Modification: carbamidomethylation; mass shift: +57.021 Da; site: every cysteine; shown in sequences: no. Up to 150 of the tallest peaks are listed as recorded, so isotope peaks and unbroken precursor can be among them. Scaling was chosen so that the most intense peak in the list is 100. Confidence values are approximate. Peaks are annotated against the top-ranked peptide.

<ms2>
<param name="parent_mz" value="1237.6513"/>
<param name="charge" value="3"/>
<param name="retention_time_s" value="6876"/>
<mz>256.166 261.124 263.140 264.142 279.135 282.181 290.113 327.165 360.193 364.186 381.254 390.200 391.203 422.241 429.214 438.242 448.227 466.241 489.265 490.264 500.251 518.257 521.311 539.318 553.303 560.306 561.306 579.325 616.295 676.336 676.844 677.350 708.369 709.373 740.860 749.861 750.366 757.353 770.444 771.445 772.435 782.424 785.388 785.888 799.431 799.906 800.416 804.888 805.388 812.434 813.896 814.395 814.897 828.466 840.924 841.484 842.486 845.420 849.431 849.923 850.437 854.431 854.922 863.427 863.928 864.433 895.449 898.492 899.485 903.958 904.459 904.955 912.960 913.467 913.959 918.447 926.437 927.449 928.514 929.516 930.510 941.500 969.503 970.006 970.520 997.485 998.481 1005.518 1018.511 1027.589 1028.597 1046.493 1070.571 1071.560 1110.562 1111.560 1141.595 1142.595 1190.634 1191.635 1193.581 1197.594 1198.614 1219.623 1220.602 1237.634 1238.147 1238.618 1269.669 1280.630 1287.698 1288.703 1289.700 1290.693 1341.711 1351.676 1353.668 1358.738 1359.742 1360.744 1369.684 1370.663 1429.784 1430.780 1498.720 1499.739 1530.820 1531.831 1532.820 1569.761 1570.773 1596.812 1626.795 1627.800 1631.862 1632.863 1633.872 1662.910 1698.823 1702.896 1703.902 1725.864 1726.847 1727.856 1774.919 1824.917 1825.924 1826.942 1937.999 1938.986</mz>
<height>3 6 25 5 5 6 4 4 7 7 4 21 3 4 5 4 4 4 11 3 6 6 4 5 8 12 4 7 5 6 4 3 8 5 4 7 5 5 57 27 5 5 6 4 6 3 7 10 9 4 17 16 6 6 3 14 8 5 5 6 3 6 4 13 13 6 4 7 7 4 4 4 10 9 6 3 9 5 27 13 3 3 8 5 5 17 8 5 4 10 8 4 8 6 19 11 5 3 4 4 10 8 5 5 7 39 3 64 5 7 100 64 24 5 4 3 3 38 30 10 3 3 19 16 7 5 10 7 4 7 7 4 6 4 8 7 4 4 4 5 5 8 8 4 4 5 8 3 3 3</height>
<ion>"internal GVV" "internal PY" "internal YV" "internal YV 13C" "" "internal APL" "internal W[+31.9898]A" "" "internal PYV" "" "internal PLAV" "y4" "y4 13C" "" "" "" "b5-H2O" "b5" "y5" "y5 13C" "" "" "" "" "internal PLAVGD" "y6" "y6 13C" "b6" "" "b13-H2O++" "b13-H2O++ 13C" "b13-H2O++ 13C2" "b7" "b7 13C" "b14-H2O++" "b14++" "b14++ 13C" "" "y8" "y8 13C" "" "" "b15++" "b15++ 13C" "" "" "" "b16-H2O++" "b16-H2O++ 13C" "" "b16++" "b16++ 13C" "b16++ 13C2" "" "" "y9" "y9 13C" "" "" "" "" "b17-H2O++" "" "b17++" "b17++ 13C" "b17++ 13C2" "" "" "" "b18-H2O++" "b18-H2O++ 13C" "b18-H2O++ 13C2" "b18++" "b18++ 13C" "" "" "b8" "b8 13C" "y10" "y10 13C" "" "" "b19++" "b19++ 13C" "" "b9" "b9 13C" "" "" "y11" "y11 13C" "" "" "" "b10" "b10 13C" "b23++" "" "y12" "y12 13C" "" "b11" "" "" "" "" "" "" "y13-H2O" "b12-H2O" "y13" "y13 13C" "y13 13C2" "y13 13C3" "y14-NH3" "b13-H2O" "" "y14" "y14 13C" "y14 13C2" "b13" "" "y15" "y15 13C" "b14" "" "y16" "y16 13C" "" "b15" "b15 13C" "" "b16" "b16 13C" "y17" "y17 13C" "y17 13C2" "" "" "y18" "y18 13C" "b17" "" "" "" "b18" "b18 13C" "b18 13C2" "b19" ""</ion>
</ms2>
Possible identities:
1) GAHSLLEW[+31.9898]ALSTAEAGVVLAATTAAPYVSAPLAVGDAK, probability 90%
Chemical formula: C166H264N42O54 | Calculated mass: 3709.9203 Da | Precursor mass error: +3.2 ppm | Bonds covered: 28 of 37 | Observed mass: 3709.932 Da

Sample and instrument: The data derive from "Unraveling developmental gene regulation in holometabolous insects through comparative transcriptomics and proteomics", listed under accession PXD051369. Derived from Bombyx mori. Sample conditions: material: whole animal; time: egg, freshly laid (white); stage: egg. Peptides were generated by digestion with trypsin. Fragment spectra were generated by HCD and measured on Orbitrap Exploris 480.